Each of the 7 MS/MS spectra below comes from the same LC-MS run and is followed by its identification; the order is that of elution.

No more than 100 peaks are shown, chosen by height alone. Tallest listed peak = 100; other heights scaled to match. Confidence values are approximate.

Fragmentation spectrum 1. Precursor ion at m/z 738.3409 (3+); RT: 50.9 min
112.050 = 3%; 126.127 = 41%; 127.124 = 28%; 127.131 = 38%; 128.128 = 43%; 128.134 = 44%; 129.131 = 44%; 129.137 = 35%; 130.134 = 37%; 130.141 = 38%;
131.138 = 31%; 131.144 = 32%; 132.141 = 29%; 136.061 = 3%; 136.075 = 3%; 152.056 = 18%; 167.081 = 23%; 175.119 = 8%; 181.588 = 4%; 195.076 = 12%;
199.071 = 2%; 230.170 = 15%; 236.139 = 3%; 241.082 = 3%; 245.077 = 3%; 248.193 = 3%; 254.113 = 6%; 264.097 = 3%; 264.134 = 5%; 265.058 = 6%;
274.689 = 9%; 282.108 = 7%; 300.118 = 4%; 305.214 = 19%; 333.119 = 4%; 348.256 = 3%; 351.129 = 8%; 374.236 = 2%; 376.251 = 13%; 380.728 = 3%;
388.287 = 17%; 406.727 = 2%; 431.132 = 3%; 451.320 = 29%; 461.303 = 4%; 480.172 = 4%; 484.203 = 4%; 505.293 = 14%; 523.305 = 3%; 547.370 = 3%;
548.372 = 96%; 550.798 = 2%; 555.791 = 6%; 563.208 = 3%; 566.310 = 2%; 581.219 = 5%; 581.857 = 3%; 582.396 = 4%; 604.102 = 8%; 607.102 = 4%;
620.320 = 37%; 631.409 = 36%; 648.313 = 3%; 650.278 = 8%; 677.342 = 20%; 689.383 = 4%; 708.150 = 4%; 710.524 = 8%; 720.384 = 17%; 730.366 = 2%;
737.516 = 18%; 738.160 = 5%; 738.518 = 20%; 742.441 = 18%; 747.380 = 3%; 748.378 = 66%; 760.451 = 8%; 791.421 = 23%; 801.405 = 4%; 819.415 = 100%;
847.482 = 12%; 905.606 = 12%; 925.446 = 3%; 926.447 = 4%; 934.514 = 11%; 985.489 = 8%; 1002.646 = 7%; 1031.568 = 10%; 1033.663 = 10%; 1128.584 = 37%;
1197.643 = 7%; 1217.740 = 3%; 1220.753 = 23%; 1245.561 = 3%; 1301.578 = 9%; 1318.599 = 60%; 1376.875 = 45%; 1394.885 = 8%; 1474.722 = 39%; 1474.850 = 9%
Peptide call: [TMTpro]-AEDGAAPS[Phospho]PSSET[Phospho]PK[TMTpro] as its M+1 isotope, 0.98
Elemental formula: C75[13C]14H146N18[15N]4O38P2
Protein's organism: Mus musculus
Annotation: 126.127 = reporter | 127.124 = reporter | 127.131 = reporter | 128.128 = reporter | 128.134 = reporter | 129.131 = reporter | 129.137 = reporter | 130.134 = reporter | 130.141 = reporter | 131.138 = reporter | 131.144 = reporter | 132.141 = reporter | 245.077 = internal ED | 265.058 = internal PS[Phospho] | 274.689 = y(2)^2+ | 305.214 = intact tag | 348.256 = a(1) | 376.251 = b(1) | 380.728 = y(4)-H3PO4^2+ | 451.320 = y(1) | 505.293 = b(2) | 548.372 = y(2) | 620.320 = b(3) | 631.409 = y(3)-H3PO4 | 648.313 = y(9)-H3PO4^2+ | 677.342 = b(4) | 720.384 = a(5) | 730.366 = b(5)-H2O | 748.378 = b(5) | 760.451 = y(4)-H3PO4 | 791.421 = a(6) | 801.405 = b(6)-H2O | 819.415 = b(6) | 847.482 = y(5)-H3PO4 | 934.514 = y(6)-H3PO4 | 985.489 = b(8)-H3PO4 | 1031.568 = y(7)-H3PO4

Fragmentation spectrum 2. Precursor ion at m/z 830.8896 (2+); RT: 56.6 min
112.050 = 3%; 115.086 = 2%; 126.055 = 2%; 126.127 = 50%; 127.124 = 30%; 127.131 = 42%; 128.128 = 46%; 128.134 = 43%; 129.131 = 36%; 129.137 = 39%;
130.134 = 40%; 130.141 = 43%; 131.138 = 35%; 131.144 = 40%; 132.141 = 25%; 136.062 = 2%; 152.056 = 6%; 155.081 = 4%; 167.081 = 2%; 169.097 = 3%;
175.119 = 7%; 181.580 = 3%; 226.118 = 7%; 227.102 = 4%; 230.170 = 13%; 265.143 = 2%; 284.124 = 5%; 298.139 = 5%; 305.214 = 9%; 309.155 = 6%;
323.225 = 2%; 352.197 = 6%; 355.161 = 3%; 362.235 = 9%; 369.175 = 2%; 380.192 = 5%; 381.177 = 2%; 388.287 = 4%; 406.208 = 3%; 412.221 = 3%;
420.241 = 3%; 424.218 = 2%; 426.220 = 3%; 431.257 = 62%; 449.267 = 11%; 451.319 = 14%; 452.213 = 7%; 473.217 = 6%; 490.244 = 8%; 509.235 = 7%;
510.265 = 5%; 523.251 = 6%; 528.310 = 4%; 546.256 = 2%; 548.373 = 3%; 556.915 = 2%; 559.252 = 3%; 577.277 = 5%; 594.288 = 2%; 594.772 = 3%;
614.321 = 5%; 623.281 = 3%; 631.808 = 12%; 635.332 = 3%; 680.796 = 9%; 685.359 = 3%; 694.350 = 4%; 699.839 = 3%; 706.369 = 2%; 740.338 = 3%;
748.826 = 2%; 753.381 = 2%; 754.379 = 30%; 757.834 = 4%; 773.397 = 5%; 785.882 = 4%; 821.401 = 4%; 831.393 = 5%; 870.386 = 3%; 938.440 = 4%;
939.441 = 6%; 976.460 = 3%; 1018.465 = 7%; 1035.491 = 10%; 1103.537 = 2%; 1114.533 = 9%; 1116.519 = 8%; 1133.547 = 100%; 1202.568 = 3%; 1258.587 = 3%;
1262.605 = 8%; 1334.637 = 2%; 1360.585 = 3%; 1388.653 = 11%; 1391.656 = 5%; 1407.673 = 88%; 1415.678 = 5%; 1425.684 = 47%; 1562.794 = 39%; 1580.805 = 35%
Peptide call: [TMTpro]-GS[Phospho]PPPTYSPSMR, 0.99
Elemental formula: C63[13C]7H111N16[15N]2O24PS
Precursor error: -0.4 ppm
Protein's organism: Mus musculus
Annotation: 126.127 = reporter | 127.124 = reporter | 127.131 = reporter | 128.128 = reporter | 128.134 = reporter | 129.131 = reporter | 129.137 = reporter | 130.134 = reporter | 130.141 = reporter | 131.138 = reporter | 131.144 = reporter | 132.141 = reporter | 175.119 = y(1) | 305.214 = intact tag | 362.235 = b(1) | 431.257 = b(2)-H3PO4 | 473.217 = y(4)-NH3 | 490.244 = y(4) | 528.310 = b(3)-H3PO4 | 577.277 = y(5) | 740.338 = y(6) | 938.440 = y(8) | 1018.465 = y(9)-NH3 | 1035.491 = y(9) | 1114.533 = y(10)-H2O

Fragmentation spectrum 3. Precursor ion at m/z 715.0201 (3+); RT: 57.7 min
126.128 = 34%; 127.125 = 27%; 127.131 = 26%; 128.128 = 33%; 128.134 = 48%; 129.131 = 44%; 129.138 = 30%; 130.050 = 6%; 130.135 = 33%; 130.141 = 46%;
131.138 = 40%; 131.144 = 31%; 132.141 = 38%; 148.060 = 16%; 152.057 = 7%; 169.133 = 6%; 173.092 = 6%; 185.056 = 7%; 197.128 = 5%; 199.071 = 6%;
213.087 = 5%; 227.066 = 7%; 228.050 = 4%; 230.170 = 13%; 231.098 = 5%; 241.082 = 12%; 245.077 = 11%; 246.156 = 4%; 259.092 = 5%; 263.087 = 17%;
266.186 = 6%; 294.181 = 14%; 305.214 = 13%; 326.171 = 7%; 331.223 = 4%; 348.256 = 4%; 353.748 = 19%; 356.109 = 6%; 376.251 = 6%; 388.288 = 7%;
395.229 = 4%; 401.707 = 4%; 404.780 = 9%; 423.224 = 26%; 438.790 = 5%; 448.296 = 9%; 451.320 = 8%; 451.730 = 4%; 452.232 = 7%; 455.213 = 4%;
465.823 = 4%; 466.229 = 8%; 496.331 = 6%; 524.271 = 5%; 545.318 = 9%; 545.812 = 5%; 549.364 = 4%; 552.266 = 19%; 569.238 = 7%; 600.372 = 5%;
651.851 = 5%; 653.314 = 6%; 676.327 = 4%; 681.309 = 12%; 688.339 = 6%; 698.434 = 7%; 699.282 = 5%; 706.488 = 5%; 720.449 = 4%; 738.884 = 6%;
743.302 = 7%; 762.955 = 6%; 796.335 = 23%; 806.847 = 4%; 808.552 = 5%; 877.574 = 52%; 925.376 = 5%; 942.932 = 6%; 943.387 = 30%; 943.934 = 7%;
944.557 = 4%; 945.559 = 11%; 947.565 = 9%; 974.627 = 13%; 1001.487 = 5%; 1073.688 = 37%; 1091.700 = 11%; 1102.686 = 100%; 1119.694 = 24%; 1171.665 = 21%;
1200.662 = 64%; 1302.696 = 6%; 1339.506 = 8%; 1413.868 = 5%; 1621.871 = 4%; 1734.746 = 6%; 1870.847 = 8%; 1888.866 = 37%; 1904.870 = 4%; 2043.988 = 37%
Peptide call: [TMTpro]-AK[TMTpro]S[Phospho]PQPPVEEEDE, 0.99
Elemental formula: C77[13C]14H146N17[15N]4O35P
Precursor error: +0.3 ppm
Protein's organism: Mus musculus
Annotation: 126.128 = reporter | 127.125 = reporter | 127.131 = reporter | 128.128 = reporter | 128.134 = reporter | 129.131 = reporter | 129.138 = reporter | 130.050 = y(1)-H2O | 130.135 = reporter | 130.141 = reporter | 131.138 = reporter | 131.144 = reporter | 132.141 = reporter | 148.060 = y(1) | 245.077 = y(2)-H2O | 263.087 = y(2) | 294.181 = internal PPV | 305.214 = intact tag | 326.171 = internal PVE | 348.256 = a(1) | 376.251 = b(1) | 404.780 = b(2)^2+ | 423.224 = internal PPVE | 455.213 = internal PVEE | 552.266 = internal PPVEE | 600.372 = b(6)-H3PO4^2+ | 681.309 = internal PPVEEE | 698.434 = b(8)-H3PO4^2+ | 699.282 = internal PVEEED | 762.955 = b(9)-H3PO4^2+ | 808.552 = b(2) | 877.574 = b(3)-H3PO4 | 925.376 = y(8)-H2O | 943.387 = y(8) | 947.565 = a(3) | 974.627 = b(4)-H3PO4 | 1102.686 = b(5)-H3PO4 | 1200.662 = b(5)

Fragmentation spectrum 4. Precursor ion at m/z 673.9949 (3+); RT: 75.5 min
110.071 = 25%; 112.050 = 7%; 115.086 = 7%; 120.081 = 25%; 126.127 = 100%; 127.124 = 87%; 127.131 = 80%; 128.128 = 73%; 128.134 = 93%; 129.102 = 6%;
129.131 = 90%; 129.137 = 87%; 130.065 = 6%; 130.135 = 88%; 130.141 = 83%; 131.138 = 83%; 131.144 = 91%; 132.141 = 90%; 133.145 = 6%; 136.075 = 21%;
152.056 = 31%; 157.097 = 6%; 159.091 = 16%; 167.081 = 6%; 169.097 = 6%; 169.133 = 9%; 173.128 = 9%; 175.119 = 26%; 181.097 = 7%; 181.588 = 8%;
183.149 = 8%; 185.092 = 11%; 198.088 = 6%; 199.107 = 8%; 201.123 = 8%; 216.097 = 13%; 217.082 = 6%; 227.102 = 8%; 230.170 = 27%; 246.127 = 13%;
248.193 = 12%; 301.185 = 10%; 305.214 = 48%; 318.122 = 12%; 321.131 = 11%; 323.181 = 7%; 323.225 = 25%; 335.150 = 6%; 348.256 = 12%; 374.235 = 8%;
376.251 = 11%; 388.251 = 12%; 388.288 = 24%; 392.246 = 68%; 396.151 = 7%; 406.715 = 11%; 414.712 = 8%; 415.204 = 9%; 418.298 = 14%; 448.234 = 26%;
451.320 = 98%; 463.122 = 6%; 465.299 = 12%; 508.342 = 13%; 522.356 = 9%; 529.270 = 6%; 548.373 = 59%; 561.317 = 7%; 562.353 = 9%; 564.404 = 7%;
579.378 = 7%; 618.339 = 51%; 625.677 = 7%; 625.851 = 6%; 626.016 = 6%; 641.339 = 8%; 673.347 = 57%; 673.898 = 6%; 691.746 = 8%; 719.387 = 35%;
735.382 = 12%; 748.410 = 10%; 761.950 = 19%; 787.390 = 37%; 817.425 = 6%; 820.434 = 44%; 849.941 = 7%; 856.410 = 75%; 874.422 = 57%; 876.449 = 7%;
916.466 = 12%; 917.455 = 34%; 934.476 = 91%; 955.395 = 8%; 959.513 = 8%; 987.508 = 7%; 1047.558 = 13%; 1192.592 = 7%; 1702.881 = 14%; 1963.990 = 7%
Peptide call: [TMTpro]-SPS[Phospho]DNSLNTTGIIC[Carbamidomethyl]R as its M+1 isotope, 0.85
Elemental formula: C73[13C]7H137N22[15N]2O32PS
Protein's organism: Mus musculus
Annotation: 126.127 = reporter | 127.124 = reporter | 127.131 = reporter | 128.128 = reporter | 128.134 = reporter | 129.131 = reporter | 129.137 = reporter | 130.135 = reporter | 130.141 = reporter | 131.138 = reporter | 131.144 = reporter | 132.141 = reporter | 133.145 = reporter | 175.119 = y(1) | 305.214 = intact tag | 318.122 = y(2)-NH3 | 335.150 = y(2) | 392.246 = b(1) | 448.234 = y(3) | 561.317 = y(4) | 618.339 = y(5) | 719.387 = y(6) | 787.390 = b(5)-H3PO4 | 820.434 = y(7) | 874.422 = b(6)-H3PO4 | 916.466 = y(8)-H2O | 917.455 = y(8)-NH3 | 934.476 = y(8) | 987.508 = b(7)-H3PO4 | 1047.558 = y(9)

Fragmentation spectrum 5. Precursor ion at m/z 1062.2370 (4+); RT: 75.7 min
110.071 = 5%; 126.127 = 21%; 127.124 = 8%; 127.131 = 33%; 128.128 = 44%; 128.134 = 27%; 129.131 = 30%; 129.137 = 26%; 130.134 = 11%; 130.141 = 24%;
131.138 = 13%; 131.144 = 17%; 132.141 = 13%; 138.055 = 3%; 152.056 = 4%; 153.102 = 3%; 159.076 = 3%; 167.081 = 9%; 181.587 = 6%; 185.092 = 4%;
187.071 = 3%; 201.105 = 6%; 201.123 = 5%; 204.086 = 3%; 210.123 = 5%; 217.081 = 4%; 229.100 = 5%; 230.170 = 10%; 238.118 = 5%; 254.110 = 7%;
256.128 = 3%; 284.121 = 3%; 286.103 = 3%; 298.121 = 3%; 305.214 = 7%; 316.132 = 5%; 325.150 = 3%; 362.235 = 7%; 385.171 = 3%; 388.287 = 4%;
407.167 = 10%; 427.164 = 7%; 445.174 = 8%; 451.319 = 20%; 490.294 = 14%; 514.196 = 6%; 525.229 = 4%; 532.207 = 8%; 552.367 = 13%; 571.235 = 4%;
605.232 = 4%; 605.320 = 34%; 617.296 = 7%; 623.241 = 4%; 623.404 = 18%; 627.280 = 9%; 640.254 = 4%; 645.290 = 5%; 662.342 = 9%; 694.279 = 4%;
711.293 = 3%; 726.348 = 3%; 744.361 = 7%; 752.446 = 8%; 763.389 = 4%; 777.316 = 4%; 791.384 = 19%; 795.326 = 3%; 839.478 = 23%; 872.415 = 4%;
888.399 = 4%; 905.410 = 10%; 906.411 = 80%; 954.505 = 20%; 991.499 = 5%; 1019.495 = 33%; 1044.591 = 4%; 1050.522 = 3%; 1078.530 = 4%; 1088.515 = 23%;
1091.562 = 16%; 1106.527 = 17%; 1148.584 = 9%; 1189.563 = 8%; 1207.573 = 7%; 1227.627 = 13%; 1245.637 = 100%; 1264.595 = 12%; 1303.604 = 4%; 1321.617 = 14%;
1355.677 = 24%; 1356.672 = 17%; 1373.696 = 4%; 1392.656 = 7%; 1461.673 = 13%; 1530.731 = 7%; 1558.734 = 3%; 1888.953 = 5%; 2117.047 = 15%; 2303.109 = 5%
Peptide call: [TMTpro]-GQN[Deamidated]GEDLS[Phospho]TGGASPSAEGEPMSESLVQPGHDSEATK[TMTpro], 0.90
Elemental formula: C159[13C]14H276N43[15N]4O72PS
Precursor error: -0.0 ppm
Protein's organism: Mus musculus
Annotation: 110.071 = H immonium | 126.127 = reporter | 127.124 = reporter | 127.131 = reporter | 128.128 = reporter | 128.134 = reporter | 129.131 = reporter | 129.137 = reporter | 130.134 = reporter | 130.141 = reporter | 131.138 = reporter | 131.144 = reporter | 132.141 = reporter | 159.076 = internal TG | 167.081 = internal SP-H2O | 185.092 = internal SP | 187.071 = internal GE | 201.105 = internal PM-CO | 201.123 = internal SL | 217.081 = internal SE | 229.100 = internal PM | 238.118 = internal ASP-H2O | 256.128 = internal ASP | 298.121 = internal PMS-H2O | 305.214 = intact tag | 316.132 = internal PMS | 362.235 = b(1) | 385.171 = internal PSAE | 407.167 = internal PGHD | 445.174 = internal EPMS | 451.319 = y(1) | 490.294 = b(2) | 532.207 = internal PMSES | 552.367 = y(2) | 571.235 = internal PSAEGE | 605.320 = b(3) | 623.241 = internal PGHDSE | 623.404 = y(3) | 645.290 = internal PMSESL | 662.342 = b(4) | 752.446 = y(4) | 763.389 = a(5) | 791.384 = b(5) | 839.478 = y(5) | 888.399 = b(6)-H2O | 906.411 = b(6) | 954.505 = y(6) | 991.499 = a(7) | 1019.495 = b(7) | 1050.522 = y(17)-NH3^2+ | 1088.515 = b(8)-H3PO4 | 1091.562 = y(7) | 1148.584 = y(8) | 1189.563 = b(9)-H3PO4 | 1207.573 = y(20)-H2O^2+ | 1227.627 = y(9)-H2O | 1245.637 = y(9) | 1303.604 = b(11)-H3PO4 | 1355.677 = y(10)-H2O | 1356.672 = y(10)-H2O M+1 | 1373.696 = y(10) | 1461.673 = b(13)-H3PO4 | 1530.731 = y(28)^2+ | 1558.734 = b(14)-H3PO4 | 1888.953 = y(15) | 2117.047 = y(17) | 2303.109 = y(19)

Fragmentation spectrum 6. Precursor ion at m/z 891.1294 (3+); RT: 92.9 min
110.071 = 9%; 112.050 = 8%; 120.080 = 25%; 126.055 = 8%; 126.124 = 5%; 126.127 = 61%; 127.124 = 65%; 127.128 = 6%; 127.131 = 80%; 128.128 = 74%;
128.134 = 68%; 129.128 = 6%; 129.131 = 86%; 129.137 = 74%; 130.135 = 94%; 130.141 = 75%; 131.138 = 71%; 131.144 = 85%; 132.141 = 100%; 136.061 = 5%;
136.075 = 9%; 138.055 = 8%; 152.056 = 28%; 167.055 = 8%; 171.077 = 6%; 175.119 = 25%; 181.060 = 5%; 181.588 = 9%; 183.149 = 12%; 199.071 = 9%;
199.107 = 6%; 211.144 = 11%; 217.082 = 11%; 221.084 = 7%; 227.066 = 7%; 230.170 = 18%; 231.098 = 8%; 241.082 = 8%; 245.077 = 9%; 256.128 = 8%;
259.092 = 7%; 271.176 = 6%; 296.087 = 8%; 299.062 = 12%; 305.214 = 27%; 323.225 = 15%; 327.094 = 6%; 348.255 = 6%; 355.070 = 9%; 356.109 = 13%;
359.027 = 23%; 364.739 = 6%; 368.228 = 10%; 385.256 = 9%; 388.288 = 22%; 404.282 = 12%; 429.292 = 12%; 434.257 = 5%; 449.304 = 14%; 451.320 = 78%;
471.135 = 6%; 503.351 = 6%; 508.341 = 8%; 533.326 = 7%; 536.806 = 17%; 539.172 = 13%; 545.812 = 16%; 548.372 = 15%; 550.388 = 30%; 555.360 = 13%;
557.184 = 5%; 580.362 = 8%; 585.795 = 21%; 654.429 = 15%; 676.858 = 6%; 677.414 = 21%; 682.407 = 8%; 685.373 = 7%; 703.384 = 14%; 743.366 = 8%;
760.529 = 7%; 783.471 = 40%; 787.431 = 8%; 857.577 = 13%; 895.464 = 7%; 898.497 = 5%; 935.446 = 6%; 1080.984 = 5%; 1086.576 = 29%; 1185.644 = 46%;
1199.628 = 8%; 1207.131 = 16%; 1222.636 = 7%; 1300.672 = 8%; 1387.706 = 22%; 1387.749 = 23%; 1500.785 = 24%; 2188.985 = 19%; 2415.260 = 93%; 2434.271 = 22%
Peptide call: [TMTpro]-VVRS[Phospho]TQDLSDVSTDEVGIPLR as its M+1 isotope, 0.95
Elemental formula: C104[13C]7H190N29[15N]2O42P
Protein's organism: Mus musculus
Annotation: 126.124 = reporter | 126.127 = reporter | 127.124 = reporter | 127.128 = reporter | 127.131 = reporter | 128.128 = reporter | 128.134 = reporter | 129.128 = reporter | 129.131 = reporter | 129.137 = reporter | 130.135 = reporter | 130.141 = reporter | 131.138 = reporter | 131.144 = reporter | 132.141 = reporter | 175.119 = y(1) | 271.176 = y(2)-NH3 | 305.214 = intact tag | 364.739 = b(4)-H3PO4^2+ | 368.228 = y(3)-NH3 | 385.256 = y(3) | 404.282 = b(1) | 503.351 = b(2) | 536.806 = b(7)-H3PO4^2+ | 555.360 = y(5) | 585.795 = b(7)^2+ | 654.429 = y(6) | 743.366 = b(10)^2+ | 783.471 = y(7) | 787.431 = b(12)-H3PO4^2+ | 895.464 = b(14)-H3PO4^2+ | 898.497 = y(8) | 935.446 = b(14)-H2O^2+ | 1086.576 = y(10) | 1185.644 = y(11) | 1300.672 = y(12) | 1387.706 = y(13) | 1387.749 = b(10)-H3PO4 | 1500.785 = y(14)

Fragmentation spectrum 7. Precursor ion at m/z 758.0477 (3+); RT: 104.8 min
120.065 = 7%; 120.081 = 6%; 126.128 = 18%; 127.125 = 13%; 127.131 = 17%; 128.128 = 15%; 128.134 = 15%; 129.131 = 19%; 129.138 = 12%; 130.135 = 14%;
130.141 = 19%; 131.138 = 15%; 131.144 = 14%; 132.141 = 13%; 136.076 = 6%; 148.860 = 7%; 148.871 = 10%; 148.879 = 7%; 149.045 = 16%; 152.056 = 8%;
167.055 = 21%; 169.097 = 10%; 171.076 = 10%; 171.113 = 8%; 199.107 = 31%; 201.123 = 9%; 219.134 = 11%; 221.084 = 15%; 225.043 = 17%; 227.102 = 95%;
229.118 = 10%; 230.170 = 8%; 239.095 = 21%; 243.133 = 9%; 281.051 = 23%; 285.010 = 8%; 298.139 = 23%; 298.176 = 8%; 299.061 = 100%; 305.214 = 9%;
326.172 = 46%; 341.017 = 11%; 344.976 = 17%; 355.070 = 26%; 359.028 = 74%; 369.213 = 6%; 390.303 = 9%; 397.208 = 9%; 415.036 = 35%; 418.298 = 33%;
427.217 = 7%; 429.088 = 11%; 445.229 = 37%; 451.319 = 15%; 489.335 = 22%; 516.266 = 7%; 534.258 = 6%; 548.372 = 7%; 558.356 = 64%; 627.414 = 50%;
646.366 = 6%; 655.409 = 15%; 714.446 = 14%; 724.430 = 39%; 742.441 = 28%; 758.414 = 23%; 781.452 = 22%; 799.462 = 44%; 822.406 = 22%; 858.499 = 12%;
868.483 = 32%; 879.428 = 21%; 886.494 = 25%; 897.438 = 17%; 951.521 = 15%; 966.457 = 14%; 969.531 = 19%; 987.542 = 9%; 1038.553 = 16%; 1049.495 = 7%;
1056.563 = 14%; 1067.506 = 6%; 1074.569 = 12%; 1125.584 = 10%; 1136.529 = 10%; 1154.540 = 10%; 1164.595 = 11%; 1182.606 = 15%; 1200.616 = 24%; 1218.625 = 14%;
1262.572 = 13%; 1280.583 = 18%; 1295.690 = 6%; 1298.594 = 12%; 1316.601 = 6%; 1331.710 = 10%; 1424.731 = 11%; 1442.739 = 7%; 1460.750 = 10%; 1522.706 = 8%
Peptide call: [TMTpro]-LAS[Phospho]PSGSTSSGLEVVAPEVT, 0.99
Elemental formula: C88[13C]7H160N21[15N]2O38P
Precursor error: +0.2 ppm
Protein's organism: Mus musculus
Annotation: 120.065 = y(1) | 126.128 = reporter | 127.125 = reporter | 127.131 = reporter | 128.128 = reporter | 128.134 = reporter | 129.131 = reporter | 129.138 = reporter | 130.135 = reporter | 130.141 = reporter | 131.138 = reporter | 131.144 = reporter | 132.141 = reporter | 201.123 = y(2)-H2O | 219.134 = y(2) | 298.139 = internal APE | 305.214 = intact tag | 326.172 = internal PEV | 390.303 = a(1) | 397.208 = internal VAPE | 418.298 = b(1) | 427.217 = y(4)-H2O | 445.229 = y(4) | 489.335 = b(2) | 516.266 = y(5) | 558.356 = b(3)-H3PO4 | 655.409 = b(4)-H3PO4 | 742.441 = b(5)-H3PO4 | 799.462 = b(6)-H3PO4 | 822.406 = b(5)-H2O | 879.428 = b(6)-H2O | 886.494 = b(7)-H3PO4 | 897.438 = b(6) | 966.457 = b(7)-H2O | 987.542 = b(8)-H3PO4 | 1067.506 = b(8)-H2O | 1074.569 = b(9)-H3PO4 | 1154.540 = b(9)-H2O | 1218.625 = b(11)-H3PO4 | 1298.594 = b(11)-H2O | 1316.601 = b(11) | 1331.710 = b(12)-H3PO4 | 1460.750 = b(13)-H3PO4

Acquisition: Species: Mus musculus. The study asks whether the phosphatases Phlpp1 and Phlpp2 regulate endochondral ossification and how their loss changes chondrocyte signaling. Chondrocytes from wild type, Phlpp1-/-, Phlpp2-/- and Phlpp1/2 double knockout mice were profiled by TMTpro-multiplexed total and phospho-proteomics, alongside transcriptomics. Conditions of this sample: material: chondrocytes; extract: phosphopeptide enriched (Fe-NTA); fraction: 03. Proteolysis was carried out with trypsin. Acquisition was done on Orbitrap Fusion Lumos.